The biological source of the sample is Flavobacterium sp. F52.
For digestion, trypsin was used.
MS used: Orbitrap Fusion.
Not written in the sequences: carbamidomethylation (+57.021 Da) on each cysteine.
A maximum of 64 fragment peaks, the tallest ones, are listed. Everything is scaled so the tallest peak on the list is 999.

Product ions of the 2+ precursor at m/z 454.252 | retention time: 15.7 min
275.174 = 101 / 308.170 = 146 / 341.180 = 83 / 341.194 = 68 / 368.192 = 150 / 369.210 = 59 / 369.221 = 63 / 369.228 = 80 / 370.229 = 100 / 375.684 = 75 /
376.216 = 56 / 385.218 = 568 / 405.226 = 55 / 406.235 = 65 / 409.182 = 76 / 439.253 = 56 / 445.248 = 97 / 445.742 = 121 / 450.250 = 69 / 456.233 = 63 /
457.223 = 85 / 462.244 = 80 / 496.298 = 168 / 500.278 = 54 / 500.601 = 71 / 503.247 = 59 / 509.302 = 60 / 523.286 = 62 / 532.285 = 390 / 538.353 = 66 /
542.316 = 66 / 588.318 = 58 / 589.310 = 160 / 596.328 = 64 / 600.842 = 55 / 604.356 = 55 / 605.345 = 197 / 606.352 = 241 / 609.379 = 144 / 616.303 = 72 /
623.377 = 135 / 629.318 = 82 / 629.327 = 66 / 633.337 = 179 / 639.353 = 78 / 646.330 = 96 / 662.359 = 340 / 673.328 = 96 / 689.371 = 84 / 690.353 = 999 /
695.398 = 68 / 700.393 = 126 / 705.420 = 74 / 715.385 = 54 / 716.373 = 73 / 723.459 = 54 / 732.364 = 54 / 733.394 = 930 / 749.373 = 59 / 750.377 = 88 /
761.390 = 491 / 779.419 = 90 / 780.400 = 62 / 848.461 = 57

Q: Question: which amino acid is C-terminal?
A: Lysine, symbol K.

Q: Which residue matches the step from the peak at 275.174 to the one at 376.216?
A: Here the gap is 101.042, a match for threonine (T) with its residue mass of 101.048.

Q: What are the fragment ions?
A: 275.174 [y3 +GAK], 376.216 [y4 +T], 523.286 [y5 +F], 385.218 [b3 +RLD], 532.285 [b4 +F], 633.337 [b5 +T], 690.353 [b6 +G], 761.390 [b7 +A], 368.192 [b3-NH3], 616.303 [b5-NH3], 673.328 [b6-NH3], 662.359 [a6], 733.394 [a7], 445.248 [p-H2O^2], 445.742 [p-NH3^2]

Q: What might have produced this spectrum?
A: RLDFTGAK
Reliability: 0.95